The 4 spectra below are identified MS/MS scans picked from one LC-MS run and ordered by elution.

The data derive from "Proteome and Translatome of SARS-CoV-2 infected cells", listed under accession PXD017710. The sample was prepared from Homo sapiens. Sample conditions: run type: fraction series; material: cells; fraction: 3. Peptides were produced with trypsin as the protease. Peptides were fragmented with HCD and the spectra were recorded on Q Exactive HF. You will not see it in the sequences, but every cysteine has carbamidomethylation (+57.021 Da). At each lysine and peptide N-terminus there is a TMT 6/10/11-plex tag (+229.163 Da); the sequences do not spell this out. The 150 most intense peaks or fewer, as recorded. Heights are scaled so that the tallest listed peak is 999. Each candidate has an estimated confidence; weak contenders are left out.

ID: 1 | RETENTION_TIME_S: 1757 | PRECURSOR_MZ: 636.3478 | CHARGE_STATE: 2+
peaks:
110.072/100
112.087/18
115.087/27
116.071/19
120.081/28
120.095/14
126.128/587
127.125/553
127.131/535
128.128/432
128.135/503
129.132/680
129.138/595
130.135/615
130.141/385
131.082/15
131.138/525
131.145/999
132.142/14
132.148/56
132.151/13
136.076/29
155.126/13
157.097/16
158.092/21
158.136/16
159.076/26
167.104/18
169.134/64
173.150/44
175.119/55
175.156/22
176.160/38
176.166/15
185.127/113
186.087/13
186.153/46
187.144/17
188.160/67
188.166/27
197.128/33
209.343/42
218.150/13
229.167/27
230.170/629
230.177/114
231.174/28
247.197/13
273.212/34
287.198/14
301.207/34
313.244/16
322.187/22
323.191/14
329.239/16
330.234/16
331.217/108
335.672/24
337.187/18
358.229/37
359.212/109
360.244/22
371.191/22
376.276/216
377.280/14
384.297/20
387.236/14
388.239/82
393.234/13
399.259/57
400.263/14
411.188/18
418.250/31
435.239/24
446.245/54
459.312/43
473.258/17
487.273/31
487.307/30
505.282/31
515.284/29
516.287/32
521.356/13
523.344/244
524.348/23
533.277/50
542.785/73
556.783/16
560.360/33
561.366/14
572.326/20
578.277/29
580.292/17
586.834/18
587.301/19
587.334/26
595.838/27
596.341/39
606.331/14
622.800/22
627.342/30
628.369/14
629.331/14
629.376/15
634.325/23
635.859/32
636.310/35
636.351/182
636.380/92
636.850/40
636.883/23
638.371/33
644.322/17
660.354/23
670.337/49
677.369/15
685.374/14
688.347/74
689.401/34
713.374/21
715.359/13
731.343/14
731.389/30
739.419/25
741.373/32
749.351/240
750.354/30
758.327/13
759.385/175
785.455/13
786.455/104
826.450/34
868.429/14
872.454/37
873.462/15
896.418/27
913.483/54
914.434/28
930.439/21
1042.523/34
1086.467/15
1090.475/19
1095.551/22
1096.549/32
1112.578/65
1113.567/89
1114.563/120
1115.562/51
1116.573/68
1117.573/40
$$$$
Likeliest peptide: ESSTDFK (almost certain)
Annotation:
- imm. F, 120.081
- reporter, 126.128
- reporter, 127.125
- reporter, 127.131
- reporter, 128.128
- reporter, 128.135
- reporter, 129.132
- reporter, 129.138
- reporter, 130.135
- reporter, 130.141
- reporter, 131.138
- reporter, 131.145
- reporter isotope, 132.142
- reporter isotope, 132.148
- cleaved tag, 230.170
- cleaved tag isotope, 231.174
- a1, 331.217
- b1, 359.212
- y1, 376.276
- y1 isotope, 377.280
- a2, 418.250
- b2, 446.245
- a3, 505.282
- y2, 523.344
- y2 isotope, 524.348
- b3, 533.277
- a4, 606.331
- precursor-H2O++, 627.342
- b4, 634.325
- precursor++, 636.351
- precursor++ isotope, 636.850
- y3, 638.371
- b5-H2O, 731.343
- y4, 739.419
- b5, 749.351
- b5 isotope, 750.354
- y5, 826.450
- a6, 868.429
- b6, 896.418
- y6, 913.483

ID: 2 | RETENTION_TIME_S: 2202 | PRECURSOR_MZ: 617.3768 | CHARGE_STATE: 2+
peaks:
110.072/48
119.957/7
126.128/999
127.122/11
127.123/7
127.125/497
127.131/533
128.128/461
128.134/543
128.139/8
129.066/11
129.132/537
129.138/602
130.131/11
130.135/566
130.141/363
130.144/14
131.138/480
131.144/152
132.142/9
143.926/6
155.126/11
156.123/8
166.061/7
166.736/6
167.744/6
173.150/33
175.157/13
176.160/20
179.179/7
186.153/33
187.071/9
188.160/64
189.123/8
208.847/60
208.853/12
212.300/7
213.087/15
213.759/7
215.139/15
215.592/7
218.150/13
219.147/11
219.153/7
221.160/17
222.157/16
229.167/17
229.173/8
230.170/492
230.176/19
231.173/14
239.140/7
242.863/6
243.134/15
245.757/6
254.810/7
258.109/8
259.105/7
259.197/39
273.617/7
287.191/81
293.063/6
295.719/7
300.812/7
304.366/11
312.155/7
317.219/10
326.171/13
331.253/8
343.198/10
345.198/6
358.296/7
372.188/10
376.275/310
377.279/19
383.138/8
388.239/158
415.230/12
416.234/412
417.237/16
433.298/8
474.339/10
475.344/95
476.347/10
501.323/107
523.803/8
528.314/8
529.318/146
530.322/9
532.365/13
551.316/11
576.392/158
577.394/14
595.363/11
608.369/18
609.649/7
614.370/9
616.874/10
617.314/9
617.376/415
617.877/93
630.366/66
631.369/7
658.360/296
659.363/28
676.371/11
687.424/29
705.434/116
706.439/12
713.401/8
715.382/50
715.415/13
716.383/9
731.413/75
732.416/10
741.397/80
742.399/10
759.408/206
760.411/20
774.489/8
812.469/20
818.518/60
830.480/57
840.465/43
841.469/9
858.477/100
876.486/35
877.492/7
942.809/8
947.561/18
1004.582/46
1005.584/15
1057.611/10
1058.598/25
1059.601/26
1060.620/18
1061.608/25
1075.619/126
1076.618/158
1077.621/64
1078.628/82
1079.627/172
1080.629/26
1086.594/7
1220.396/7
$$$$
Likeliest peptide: GEIETVK (almost certain)
Annotation:
- reporter, 126.128
- reporter, 127.122
- reporter, 127.123
- reporter, 127.125
- reporter, 127.131
- reporter, 128.128
- reporter, 128.134
- reporter, 128.139
- reporter, 129.132
- reporter, 129.138
- reporter, 130.131
- reporter, 130.135
- reporter, 130.141
- reporter, 130.144
- reporter, 131.138
- reporter, 131.144
- reporter isotope, 132.142
- internal-EI-CO, 215.139
- cleaved tag, 230.170
- cleaved tag isotope, 231.173
- internal-EI, 243.134
- a1, 259.197
- b1, 287.191
- y1, 376.275
- y1 isotope, 377.279
- a2, 388.239
- b2, 416.234
- b2 isotope, 417.237
- y2, 475.344
- y2 isotope, 476.347
- a3, 501.323
- b3, 529.318
- b3 isotope, 530.322
- y3, 576.392
- y3 isotope, 577.394
- precursor-H2O++, 608.369
- precursor++, 617.376
- precursor++ isotope, 617.877
- a4, 630.366
- a4 isotope, 631.369
- b4, 658.360
- b4 isotope, 659.363
- y4-H2O, 687.424
- y4, 705.434
- y4 isotope, 706.439
- a5, 731.413
- a5 isotope, 732.416
- b5-H2O, 741.397
- b5-H2O isotope, 742.399
- b5, 759.408
- b5 isotope, 760.411
- y5, 818.518
- a6, 830.480
- b6-H2O, 840.465
- b6-H2O isotope, 841.469
- b6, 858.477
- y6, 947.561

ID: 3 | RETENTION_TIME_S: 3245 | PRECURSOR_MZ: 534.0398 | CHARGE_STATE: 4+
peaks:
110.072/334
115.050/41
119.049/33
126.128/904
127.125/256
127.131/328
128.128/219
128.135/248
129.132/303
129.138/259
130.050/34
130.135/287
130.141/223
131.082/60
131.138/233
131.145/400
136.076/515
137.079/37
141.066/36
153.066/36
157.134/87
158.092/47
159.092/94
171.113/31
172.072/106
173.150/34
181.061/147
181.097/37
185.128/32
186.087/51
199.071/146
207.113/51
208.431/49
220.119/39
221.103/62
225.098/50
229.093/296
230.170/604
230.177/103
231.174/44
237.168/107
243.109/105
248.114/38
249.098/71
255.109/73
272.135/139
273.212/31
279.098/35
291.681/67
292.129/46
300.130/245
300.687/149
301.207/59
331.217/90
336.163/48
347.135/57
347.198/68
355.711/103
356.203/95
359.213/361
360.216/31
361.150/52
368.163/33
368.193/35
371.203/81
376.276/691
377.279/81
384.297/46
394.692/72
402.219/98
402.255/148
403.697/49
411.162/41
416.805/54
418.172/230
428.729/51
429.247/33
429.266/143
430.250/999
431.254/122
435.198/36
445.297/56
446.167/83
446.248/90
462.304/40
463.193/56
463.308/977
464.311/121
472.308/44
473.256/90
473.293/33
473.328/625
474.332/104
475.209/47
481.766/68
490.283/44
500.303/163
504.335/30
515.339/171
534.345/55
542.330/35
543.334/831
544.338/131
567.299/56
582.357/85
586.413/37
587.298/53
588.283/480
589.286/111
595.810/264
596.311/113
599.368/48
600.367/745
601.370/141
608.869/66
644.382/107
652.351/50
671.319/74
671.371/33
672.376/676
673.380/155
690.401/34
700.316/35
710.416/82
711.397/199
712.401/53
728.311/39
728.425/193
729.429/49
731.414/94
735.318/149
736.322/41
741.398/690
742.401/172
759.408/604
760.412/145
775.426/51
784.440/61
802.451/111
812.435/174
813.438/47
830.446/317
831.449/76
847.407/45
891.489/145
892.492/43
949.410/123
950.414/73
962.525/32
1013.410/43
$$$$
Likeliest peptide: EAIESAIGGNAYQHSK (almost certain)
Annotation:
- imm. H, 110.072
- internal-GG, 115.050
- reporter, 126.128
- reporter, 127.125
- reporter, 127.131
- reporter, 128.128
- reporter, 128.135
- reporter, 129.132
- reporter, 129.138
- reporter, 130.135
- reporter, 130.141
- reporter, 131.138
- reporter, 131.145
- imm. Y, 136.076
- imm. Y isotope, 137.079
- internal-AI-CO, 157.134
- internal-NA-CO, 158.092
- internal-IG, 171.113
- internal-GN, 172.072
- internal-AI, 185.128
- internal-NA, 186.087
- internal-HS, 225.098
- internal-GGN, 229.093
- cleaved tag, 230.170
- cleaved tag isotope, 231.174
- internal-GNA, 243.109
- y3-H2O++, 291.681
- internal-YQ, 292.129
- internal-GGNA, 300.130
- y3++, 300.687
- a1, 331.217
- y4-H2O++, 355.711
- y4-NH3++, 356.203
- b1, 359.213
- b1 isotope, 360.216
- y1, 376.276
- y1 isotope, 377.279
- a2, 402.255
- b2, 430.250
- b2 isotope, 431.254
- y2-H2O, 445.297
- y5++, 446.248
- y2, 463.308
- y2 isotope, 464.311
- y6-NH3++, 473.256
- y6++, 481.766
- a3, 515.339
- b3, 543.334
- b3 isotope, 544.338
- y8++, 567.299
- y3-H2O, 582.357
- y9-NH3++, 587.298
- y9++, 595.810
- y9++ isotope, 596.311
- y3, 600.367
- y3 isotope, 601.370
- a4, 644.382
- y10++, 652.351
- b4, 672.376
- b4 isotope, 673.380
- y4-H2O, 710.416
- y4-NH3, 711.397
- y4-NH3 isotope, 712.401
- y4, 728.425
- y4 isotope, 729.429
- a5, 731.414
- b5-H2O, 741.398
- b5-H2O isotope, 742.401
- b5, 759.408
- b5 isotope, 760.412
- a6, 802.451
- b6-H2O, 812.435
- b6-H2O isotope, 813.438
- b6, 830.446
- b6 isotope, 831.449
- y5, 891.489
- y5 isotope, 892.492
- y6, 962.525

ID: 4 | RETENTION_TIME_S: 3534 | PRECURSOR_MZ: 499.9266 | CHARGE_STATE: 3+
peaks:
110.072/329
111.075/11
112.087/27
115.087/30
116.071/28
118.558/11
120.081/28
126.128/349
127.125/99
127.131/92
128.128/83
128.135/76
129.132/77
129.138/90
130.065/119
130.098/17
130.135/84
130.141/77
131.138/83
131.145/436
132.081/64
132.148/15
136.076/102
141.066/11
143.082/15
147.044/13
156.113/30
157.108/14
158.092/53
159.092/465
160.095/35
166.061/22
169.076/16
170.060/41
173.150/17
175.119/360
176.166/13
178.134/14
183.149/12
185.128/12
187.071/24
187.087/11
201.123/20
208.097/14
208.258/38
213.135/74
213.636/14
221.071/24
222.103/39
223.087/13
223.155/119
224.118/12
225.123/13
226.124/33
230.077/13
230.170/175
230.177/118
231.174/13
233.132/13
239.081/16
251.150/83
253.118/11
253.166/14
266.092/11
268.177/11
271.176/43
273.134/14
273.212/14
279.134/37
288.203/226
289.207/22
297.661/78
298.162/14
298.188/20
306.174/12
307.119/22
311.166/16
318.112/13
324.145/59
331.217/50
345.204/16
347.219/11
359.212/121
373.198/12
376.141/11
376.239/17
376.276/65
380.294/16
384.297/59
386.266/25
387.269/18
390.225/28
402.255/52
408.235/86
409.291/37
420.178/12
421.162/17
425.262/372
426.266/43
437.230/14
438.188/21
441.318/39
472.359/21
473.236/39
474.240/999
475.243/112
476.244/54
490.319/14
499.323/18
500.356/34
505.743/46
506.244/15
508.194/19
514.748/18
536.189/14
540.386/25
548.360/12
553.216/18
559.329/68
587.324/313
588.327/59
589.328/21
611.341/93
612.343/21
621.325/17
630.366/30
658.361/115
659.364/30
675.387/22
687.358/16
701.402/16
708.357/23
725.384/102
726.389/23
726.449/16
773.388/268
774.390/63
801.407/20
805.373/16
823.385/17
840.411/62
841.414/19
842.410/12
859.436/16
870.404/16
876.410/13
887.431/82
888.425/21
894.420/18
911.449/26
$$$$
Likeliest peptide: EDLADNWHIR (almost certain)
Annotation:
- imm. H, 110.072
- imm. H isotope, 111.075
- imm. R-NH3, 112.087
- reporter, 126.128
- reporter, 127.125
- reporter, 127.131
- reporter, 128.128
- reporter, 128.135
- reporter, 129.132
- reporter, 129.138
- reporter, 130.135
- reporter, 130.141
- reporter, 131.138
- reporter, 131.145
- reporter isotope, 132.148
- y1-H2O, 157.108
- y1-NH3, 158.092
- imm. W, 159.092
- imm. W isotope, 160.095
- y1, 175.119
- internal-LA, 185.128
- internal-AD, 187.071
- y3++, 213.135
- y3++ isotope, 213.636
- internal-HI-CO, 223.155
- internal-DN, 230.077
- cleaved tag, 230.170
- cleaved tag isotope, 231.174
- internal-HI, 251.150
- y2-NH3, 271.176
- y2, 288.203
- y2 isotope, 289.207
- y4-NH3++, 297.661
- y4-NH3++ isotope, 298.162
- y4++, 306.174
- internal-WH, 324.145
- a1, 331.217
- b1, 359.212
- y3-NH3, 408.235
- y3, 425.262
- y3 isotope, 426.266
- internal-WHI, 437.230
- internal-NWH, 438.188
- b2, 474.240
- b2 isotope, 475.243
- b2 2nd isotope, 476.244
- internal-DNWH, 553.216
- a3, 559.329
- b3, 587.324
- b3 isotope, 588.327
- b3 2nd isotope, 589.328
- y4, 611.341
- y4 isotope, 612.343
- a4, 630.366
- b4, 658.361
- b4 isotope, 659.364
- y5-NH3, 708.357
- y5, 725.384
- y5 isotope, 726.389
- b5, 773.388
- b5 isotope, 774.390
- y6-NH3, 823.385
- y6, 840.411
- y6 isotope, 841.414
- y6 2nd isotope, 842.410
- a6, 859.436
- b6-NH3, 870.404
- b6, 887.431
- y7-NH3, 894.420
- y7, 911.449